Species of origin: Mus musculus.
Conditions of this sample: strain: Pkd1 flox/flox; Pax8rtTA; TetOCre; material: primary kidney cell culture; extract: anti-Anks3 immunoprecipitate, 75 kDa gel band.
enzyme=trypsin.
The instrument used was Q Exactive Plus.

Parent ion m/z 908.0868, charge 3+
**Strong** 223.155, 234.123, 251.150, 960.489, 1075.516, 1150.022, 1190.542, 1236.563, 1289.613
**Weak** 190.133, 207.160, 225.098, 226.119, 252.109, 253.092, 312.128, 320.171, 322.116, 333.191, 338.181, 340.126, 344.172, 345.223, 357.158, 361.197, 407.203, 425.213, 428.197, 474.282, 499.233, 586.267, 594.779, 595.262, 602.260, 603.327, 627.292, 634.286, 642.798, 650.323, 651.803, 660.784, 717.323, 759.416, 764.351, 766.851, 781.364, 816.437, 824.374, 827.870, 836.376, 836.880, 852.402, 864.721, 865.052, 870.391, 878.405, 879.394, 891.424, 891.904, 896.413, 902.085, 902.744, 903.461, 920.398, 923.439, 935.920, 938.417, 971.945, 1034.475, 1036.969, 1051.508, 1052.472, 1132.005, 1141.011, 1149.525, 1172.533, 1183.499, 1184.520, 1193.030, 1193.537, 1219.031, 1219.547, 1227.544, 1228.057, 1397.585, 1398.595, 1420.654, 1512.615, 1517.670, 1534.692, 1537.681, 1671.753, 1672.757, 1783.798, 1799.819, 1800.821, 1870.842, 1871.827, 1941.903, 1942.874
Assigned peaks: {"b2": 251.150, "y9": 960.489, "y11": 1190.542, "y10": 1075.516, "y21++ isotope": 1150.022, "a2": 223.155, "y23++": 1236.563, "y12": 1289.613, "y14": 1534.692, "b3": 338.181, "y13": 1420.654, "y22++ isotope": 1193.537, "y21++": 1149.525, "y15 isotope": 1672.757, "y15": 1671.753, "b4-H2O": 407.203, "y3": 474.282, "b3-H2O": 320.171, "int. HS": 225.098, "y7": 816.437, "y23-NH3++": 1228.057, "y2": 361.197, "b12++": 651.803, "y22++": 1193.030, "y15++ isotope": 836.880, "b10": 1051.508, "int. PQ": 226.119, "y15++": 836.376, "y8": 903.461, "b4": 425.213, "y4": 603.327, "int. PQM": 357.158, "b12-H2O++": 642.798, "b13++": 717.323, "b8": 852.402, "y22-NH3++": 1184.520, "prec-H2O+++": 902.085, "y24+++": 870.391, "y14-NH3": 1517.670, "y21-NH3++": 1141.011, "y23-H2O++": 1227.544, "int. PQMAA": 499.233, "int. PQMA": 428.197, "b7": 781.364, "b9": 923.439, "b15++": 824.374, "int. PQMAAQ": 627.292, "b11-NH3++": 586.267, "b7-NH3": 764.351, "int. HN": 252.109, "b10-NH3": 1034.475, "y17": 1870.842, "y18": 1941.903, "y19++": 1036.969, "b6": 650.323, "y16-NH3++": 891.904, "y17++": 935.920, "y15-NH3++": 827.870, "y11-H2O": 1172.533, "y6": 759.416, "b11++": 594.779, "y16": 1799.819, "y2-NH3": 344.172, "b14++": 766.851, "int. HSS": 312.128}
Candidates:
1. LHSSPQMAAQHNMVDDGSGGVEIWR - 0.99
Mods: none; Monoisotopic mass: 2721.2388 Da; Share of listed intensity explained: 82%; Cleavages seen: 21 of 24; Measured neutral mass: 2721.239 Da; Stretches of unproven order: P5-Q6, G20-V21, W24-R25